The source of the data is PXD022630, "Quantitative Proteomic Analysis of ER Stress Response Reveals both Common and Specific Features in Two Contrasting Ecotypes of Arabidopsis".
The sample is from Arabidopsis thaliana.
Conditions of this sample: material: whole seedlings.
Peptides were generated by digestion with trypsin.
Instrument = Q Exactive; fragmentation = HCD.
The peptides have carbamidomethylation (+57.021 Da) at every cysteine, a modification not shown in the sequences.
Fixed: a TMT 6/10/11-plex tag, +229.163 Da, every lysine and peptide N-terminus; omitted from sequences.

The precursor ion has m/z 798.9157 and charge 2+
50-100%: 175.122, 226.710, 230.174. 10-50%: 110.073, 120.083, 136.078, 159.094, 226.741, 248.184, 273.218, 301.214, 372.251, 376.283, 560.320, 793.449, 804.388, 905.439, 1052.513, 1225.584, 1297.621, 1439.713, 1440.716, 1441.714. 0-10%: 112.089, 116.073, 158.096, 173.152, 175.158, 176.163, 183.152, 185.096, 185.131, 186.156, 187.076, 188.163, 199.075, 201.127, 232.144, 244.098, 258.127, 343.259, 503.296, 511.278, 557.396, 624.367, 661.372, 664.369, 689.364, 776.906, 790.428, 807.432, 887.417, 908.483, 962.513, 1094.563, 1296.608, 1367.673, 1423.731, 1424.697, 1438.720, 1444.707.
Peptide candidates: {"AAMGEDTFWAIR": 0.99}
Mods: only the fixed ones
Calculated monoisotopic mass: 1595.7969 Da
Error: +12.5 ppm
Share of listed intensity explained: 53%
Order not fixed by the main ion series: W9-I11
Ions assigned: R-NH3 immonium (112.09), F immonium (120.08), y1-NH3 (158.10), W immonium (159.09), y1 (175.12), tag ion (230.17), a1 (273.22), b1 (301.21), b2 (372.25), b3 (503.30), b4 (560.32), a5 (661.37), b5 (689.36), y6 (793.45), b6 (804.39), b7-H2O (887.42), b7 (905.44), y7 (908.48), b8 (1052.51), y9 (1094.56), y10 (1225.58), y11 (1296.61), y11 13C (1297.62)